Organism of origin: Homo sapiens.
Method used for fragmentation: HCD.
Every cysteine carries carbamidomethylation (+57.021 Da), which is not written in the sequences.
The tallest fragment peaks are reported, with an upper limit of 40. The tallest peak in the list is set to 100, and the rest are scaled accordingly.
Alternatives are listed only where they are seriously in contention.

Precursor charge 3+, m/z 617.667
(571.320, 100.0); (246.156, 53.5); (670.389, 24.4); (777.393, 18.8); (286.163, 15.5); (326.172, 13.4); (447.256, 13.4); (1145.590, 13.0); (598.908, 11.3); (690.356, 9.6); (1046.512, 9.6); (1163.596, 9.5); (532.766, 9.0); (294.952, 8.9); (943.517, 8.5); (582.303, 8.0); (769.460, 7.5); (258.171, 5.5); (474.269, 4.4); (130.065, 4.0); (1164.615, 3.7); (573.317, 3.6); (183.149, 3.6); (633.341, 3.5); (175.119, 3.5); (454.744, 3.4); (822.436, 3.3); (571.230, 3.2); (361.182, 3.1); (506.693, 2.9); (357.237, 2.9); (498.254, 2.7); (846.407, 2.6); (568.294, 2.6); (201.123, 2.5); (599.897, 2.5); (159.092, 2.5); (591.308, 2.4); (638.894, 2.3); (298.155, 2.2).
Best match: REVLASHDSSVVPLDAR
Posterior probability: 90%
Alternatives: none
Chemical formula: C78H131N25O27; Matched intensity: 65%; From protein: Conserved oligomeric Golgi complex subunit 6 (COG6, Q9Y2V7); Protein positions: 450-466; Measured neutral mass: 1849.979 Da; Stretches of unproven order: R1-D8
Explained peaks: 175.119 y1+; 246.156 y2+; 286.163 y5++; 326.172 internal PLD; 361.182 y3+; 474.269 y4+; 498.254 b9++; 532.766 b10-H2O++; 571.320 y5+; 582.303 b11-H2O++; 591.308 b11++; 670.389 y6+; 769.460 y7+; 943.517 y9+; 1163.596 b11-H2O+